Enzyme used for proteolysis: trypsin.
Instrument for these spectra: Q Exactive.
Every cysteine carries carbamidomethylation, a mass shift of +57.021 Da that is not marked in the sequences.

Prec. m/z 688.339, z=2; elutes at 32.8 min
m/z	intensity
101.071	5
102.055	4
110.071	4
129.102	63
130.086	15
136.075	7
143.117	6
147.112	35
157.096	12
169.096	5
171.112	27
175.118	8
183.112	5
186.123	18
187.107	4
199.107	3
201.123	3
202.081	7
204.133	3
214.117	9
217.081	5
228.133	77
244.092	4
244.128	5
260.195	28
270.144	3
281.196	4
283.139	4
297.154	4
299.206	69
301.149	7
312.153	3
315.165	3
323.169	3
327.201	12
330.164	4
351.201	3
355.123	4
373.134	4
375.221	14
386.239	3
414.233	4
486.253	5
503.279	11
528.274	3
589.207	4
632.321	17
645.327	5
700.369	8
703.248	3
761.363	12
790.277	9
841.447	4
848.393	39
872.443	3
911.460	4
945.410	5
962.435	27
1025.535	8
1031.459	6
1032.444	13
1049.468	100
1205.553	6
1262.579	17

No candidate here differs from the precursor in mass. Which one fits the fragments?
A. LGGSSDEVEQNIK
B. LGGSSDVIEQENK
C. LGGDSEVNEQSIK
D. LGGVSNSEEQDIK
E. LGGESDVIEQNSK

Option D. Compare the matched b and y ions: 7 for A, 6 for B, 6 for C, 16 for D and 5 for E.

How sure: 99%
Marked peaks: 147.112 y1, 260.195 y2, 375.221 y3, 503.279 y4, 632.321 y5, 761.363 y6, 848.393 y7, 962.435 y8, 1049.468 y9, 1205.553 y11, 1262.579 y12, 171.112 b2, 228.133 b3, 327.201 b4, 414.233 b5, 528.274 b6, 129.102 y1-H2O, 130.086 y1-NH3, 486.253 y4-NH3, 945.410 y8-NH3, 1031.459 y9-H2O, 1032.444 y9-NH3, 143.117 a2, 299.206 a4, 386.239 a5, 157.096 GV internal, 169.096 VS-H2O internal, 187.107 VS internal, 202.081 SN internal, 214.117 GGV internal, 217.081 SE internal, 244.092 QD internal, 244.128 GVS internal, 283.139 VSN-H2O internal, 301.149 VSN internal, 355.123 EQD-H2O internal, 373.134 EQD internal, 101.071 imm. Q, 102.055 imm. E